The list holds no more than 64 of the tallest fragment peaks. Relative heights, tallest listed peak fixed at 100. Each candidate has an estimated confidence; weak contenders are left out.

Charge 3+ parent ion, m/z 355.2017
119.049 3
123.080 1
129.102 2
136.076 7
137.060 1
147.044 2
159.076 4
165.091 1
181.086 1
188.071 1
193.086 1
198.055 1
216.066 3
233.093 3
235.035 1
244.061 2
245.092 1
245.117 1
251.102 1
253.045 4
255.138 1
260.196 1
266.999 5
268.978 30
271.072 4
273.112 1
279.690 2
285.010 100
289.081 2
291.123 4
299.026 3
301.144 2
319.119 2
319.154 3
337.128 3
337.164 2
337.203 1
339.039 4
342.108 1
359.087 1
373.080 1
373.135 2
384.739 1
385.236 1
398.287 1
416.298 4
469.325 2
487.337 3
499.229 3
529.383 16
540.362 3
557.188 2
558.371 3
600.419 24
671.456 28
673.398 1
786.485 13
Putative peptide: NYDAALRKI
Confidence: 99%
Elemental formula: C47H78N14O14
Theoretical neutral mass: 1062.5822 Da
Mass error: +1.0 ppm
Intensity explained: 30%
Cleavages seen: 6 of 8
Protein's organism: Homo sapiens
Observed mass: 1062.583 Da
Stretches of unproven order: N1-Y2, K8-I9
Matched peaks:
136.08	Imm-Y
260.20	y2
384.74	y7-H2O^2+
385.24	y7-NH3^2+
398.29	y3-H2O
416.30	y3
469.33	int. ALRK
529.38	y4
600.42	y5
671.46	y6
786.49	y7

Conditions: Sample organism: Homo sapiens. Recorded for this sample: material: primary tumor tissue (sigmoid colon); clinical group: colon adenocarcinoma; extract: HLA class I peptides (W6/32 immunoprecipitation). No digest: the peptides were measured without adding a protease. The data come from Orbitrap Ascend.